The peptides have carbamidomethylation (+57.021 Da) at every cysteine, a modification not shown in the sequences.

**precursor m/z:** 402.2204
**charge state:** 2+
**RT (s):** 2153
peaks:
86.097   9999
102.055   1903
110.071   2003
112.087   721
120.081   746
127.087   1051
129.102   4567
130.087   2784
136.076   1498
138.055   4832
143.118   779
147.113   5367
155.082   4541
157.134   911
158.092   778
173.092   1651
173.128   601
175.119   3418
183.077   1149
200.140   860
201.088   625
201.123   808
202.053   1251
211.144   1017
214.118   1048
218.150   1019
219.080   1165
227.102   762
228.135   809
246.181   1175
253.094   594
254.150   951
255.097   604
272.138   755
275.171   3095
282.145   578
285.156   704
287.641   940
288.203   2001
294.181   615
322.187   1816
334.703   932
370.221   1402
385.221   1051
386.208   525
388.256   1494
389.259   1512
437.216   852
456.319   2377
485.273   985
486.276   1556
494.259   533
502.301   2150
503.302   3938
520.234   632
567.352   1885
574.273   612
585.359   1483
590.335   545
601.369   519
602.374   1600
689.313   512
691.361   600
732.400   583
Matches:
1. AM[Oxidation]EPLVK (99%)
Modifications: oxidation on M2
Precursor mass error: +0.5 ppm
Matched intensity: 39%
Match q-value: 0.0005
Residues the ladder does not order: P4-L5
Ions assigned:
86.097	L/I immonium
102.055	E immonium
129.102	y1-H2O
130.087	y1-NH3
147.113	y1
155.082	b2-CH4SO
219.080	b2
246.181	y2
370.221	p-CH4SO^2+
456.319	y4
494.259	b5-CH4SO
567.352	y5-H2O
585.359	y5
732.400	y6

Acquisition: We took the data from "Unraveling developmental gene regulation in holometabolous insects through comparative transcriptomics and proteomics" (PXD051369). This one is from Bombyx mori. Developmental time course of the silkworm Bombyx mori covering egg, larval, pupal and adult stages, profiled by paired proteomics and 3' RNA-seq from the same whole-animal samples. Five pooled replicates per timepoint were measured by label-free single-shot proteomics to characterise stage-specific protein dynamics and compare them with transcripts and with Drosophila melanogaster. Conditions of this sample: material: whole animal; time: egg, freshly laid (white); stage: egg. Cleaved with trypsin. Instrument: Orbitrap Exploris 480, HCD.